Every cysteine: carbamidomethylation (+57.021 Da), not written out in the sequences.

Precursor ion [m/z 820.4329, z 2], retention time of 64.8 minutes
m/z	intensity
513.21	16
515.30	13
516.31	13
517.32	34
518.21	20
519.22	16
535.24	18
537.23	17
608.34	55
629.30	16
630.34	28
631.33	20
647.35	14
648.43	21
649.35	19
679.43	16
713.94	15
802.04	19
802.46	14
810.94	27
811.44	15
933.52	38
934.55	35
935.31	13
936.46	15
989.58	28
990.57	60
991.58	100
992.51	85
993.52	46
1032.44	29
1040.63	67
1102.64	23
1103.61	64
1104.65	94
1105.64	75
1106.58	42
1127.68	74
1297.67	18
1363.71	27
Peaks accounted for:
y6	608.34
y7	679.43
y10	1040.63
y11	1127.68
y14++	713.94
b5	513.21
b10	1032.44
b13 or y13	1297.67
precursor-H2O++	811.44
Interpretation: VNEGISPTYAPPAPVK
Chance of being right: 0.90
Competing matches: -
PTMs: none | Elemental formula: C75H118N18O23 | Protein match: ubiquitinyl hydrolase 1 (AB1Y20_003766, A0AB34J5M5) | Location: 7-22 | Protein's organism: Prymnesium parvum | Observed mass: 1638.851 Da

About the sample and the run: Sample from Prymnesium parvum. Experimental condition: strain: 12B1; material: lyophilized cell pellet; extract: tryptic peptides (urea/SDS lysate). The digestion used trypsin. Instrument and fragmentation method: Orbitrap Fusion, CID. Fragment masses are of low resolution, good to about 0.5 m/z.